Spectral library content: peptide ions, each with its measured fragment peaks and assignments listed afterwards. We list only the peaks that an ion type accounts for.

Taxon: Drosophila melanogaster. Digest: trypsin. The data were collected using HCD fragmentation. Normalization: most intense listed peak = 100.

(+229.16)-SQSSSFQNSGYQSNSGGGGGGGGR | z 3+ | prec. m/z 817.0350
120.081 95 imm. F
136.076 97 imm. Y
158.093 11 y1-NH3
175.119 15 y1
184.072 9 int NS-H2O
202.083 19 int NS
230.170 19 whole tag
241.093 7 int NSG-H2O
243.109 7 int QN
259.104 7 int NSG
276.135 12 int FQ
292.130 10 int YQ
317.203 10 b1
329.158 7 y4-NH3
346.184 8 y4
403.206 11 y5
445.262 25 b2
460.228 15 y6
504.299 8 a3
517.249 19 y7
532.294 30 b3
574.270 30 y8
591.331 9 a4
601.316 11 b4-H2O
614.265 7 y9-NH3
619.326 41 b4
631.292 60 y9
678.364 23 a5
688.348 46 b5-H2O
700.313 7 y10-H2O
706.359 100 b5
718.324 56 y10
815.341 13 y11-NH3
825.433 32 a6
832.368 47 y11
835.417 16 b6-H2O
853.428 61 b6
901.389 8 y12-H2O
902.373 17 y12-NH3
919.400 94 y12
953.492 16 a7
981.486 54 b7
1029.447 11 y13-H2O
1030.433 26 y13-NH3
1047.459 40 y13
1095.530 23 b8
1182.564 11 b9
1210.520 12 y14
1222.557 12 b10-NH3
1239.583 23 b10
1267.543 24 y15
1354.576 11 y16
1468.621 9 y17
Chance of being right: 0.99

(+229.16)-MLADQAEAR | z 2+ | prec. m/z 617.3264
101.071 6 imm. Q
102.055 11 imm. E
112.087 12 imm. R-NH3
158.092 32 y1-NH3
173.092 6 int AE-CO
175.119 67 y1
183.076 5 int AE-H2O
185.129 7 int LA
187.072 7 int AD
200.103 6 int QA
201.087 17 int AE
229.130 17 y2-NH3
230.170 100 whole tag
244.093 15 int DQ
246.156 72 y2
300.155 10 int LAD
315.130 14 int ADQ
329.146 9 int QAE
333.216 31 a1
358.172 5 y3-NH3
361.210 40 b1
375.198 4 y3
386.167 4 int ADQA
429.209 4 y4-NH3
446.237 5 y4
446.300 9 a2
474.294 32 b2
545.332 22 b3
556.284 7 y5-H2O
557.267 8 y5-NH3
574.294 44 y5
660.359 57 b4
689.324 4 y6
760.358 7 y7
760.423 6 a5
788.419 18 b5
873.445 7 y8
Chance of being right: 0.99

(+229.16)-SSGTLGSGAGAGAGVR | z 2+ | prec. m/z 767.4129
112.087 11 imm. R-NH3
157.097 7 int GV
158.093 25 y1-NH3
175.119 80 y1
186.088 8 int GAG
230.171 100 whole tag
257.125 9 int GAGA
257.161 17 y2-NH3
289.208 24 a1
314.183 18 y3-NH3
317.203 38 b1
376.240 16 a2
385.220 12 y4-NH3
404.235 22 b2
442.242 11 y5-NH3
459.269 9 y5
461.257 21 b3
534.310 26 a4
562.305 51 b4
570.300 7 y7-NH3
587.328 10 y7
647.394 13 a5
675.389 35 b5
715.386 18 y9
732.411 28 b6
758.409 40 precursor-H2O^2
802.419 19 y10
819.443 21 b7
859.440 57 y11
876.464 26 b8
919.508 10 a9
947.501 22 b9
972.524 32 y12
1004.523 30 b10
1047.566 8 a11
1073.572 18 y13
1075.562 14 b11
1130.594 35 y14
1132.582 19 b12
1175.624 8 a13
1203.619 13 b13
1217.626 55 y15
1260.640 23 b14
Chance of being right: 0.99

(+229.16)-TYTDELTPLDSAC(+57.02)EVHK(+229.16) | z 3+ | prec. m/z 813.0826
110.072 28 imm. H
133.043 12 imm. C(cam)
136.076 5 imm. Y
183.149 25 int PL-CO
197.129 3 int LT-H2O
199.072 4 int TD-H2O
211.144 12 int PL
215.139 4 int LT
217.082 3 int TD
230.170 45 whole tag
245.077 5 int DE
257.171 24 y2^2
262.086 3 int C(+57.02)E-CO
290.081 10 int C(+57.02)E
303.223 4 a1
326.172 34 int PLD
331.218 12 b1
376.276 59 y1
413.204 8 int PLDS
427.219 3 int TPLD
451.243 4 y5^2
466.287 3 a2
494.282 13 b2
513.336 74 y2
530.278 3 y7^2
595.330 10 b3
612.404 24 y3
692.860 3 y10^2
693.359 3 y10^2 M+1
710.358 72 b4
723.437 4 y4-H2O
741.448 14 y4
811.406 18 a5
839.401 100 b5
901.479 16 y5
924.490 11 a6
952.485 46 b6
972.516 7 y6
1025.538 8 a7
1035.523 22 b7-H2O
1053.533 41 b7
1059.549 9 y7
1174.575 9 y8
1384.711 8 y10
1385.715 10 y10 M+1
Chance of being right: 0.99